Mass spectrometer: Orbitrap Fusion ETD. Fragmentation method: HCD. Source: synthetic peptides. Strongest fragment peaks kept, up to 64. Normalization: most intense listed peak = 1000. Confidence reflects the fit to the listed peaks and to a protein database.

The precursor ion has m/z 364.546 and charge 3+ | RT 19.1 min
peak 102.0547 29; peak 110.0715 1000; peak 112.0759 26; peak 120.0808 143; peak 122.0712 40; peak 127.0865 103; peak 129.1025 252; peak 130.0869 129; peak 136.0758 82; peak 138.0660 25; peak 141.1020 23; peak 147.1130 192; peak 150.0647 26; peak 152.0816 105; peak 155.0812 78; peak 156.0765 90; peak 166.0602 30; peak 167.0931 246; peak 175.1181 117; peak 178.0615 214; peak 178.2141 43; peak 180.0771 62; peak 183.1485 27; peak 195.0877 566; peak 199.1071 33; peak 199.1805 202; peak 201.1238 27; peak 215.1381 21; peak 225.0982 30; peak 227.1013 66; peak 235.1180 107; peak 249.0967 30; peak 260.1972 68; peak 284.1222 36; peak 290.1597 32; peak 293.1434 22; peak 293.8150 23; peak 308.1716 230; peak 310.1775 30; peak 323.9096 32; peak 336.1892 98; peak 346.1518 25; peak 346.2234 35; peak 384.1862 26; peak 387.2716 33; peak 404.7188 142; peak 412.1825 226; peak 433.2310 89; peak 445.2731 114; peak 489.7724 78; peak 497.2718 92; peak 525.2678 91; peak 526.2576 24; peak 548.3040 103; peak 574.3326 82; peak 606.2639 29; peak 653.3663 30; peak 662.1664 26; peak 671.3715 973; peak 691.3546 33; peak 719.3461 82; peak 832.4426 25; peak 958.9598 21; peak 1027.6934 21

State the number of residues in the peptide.
It contains 10 residues.

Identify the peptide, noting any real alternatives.
LIGHPEGQIK
Confidence: firm, 99%

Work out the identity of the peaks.
102.0547 is imm(E), 110.0715 is imm(H), 129.1025 is y1-H2O, 130.0869 is y1-NH3, 147.1130 is y1, 167.0931 is int. GH-CO, 195.0877 is int. GH, 199.1071 is int. PE-CO, 199.1805 is a2, 227.1013 is int. PE, 235.1180 is int. HP, 260.1972 is y2, 284.1222 is int. PEG, 308.1716 is int. IGH, 336.1892 is y6++, 404.7188 is y7++, 412.1825 is int. PEGQ, 433.2310 is y8++, 445.2731 is y4, 489.7724 is y9++, 525.2678 is int. PEGQI, 653.3663 is y6-H2O, 671.3715 is y6, 832.4426 is b8

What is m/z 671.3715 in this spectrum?
You are looking at y6 at m/z 671.3715, which corresponds to the last 6 residues (PEGQIK), charge 1+.

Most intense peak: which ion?
The m/z 110.0715 peak is imm(H), meaning the immonium ion of histidine.

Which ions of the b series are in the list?
b8.

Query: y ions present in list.
y1, y2, y4, y6, y7, y8 and y9.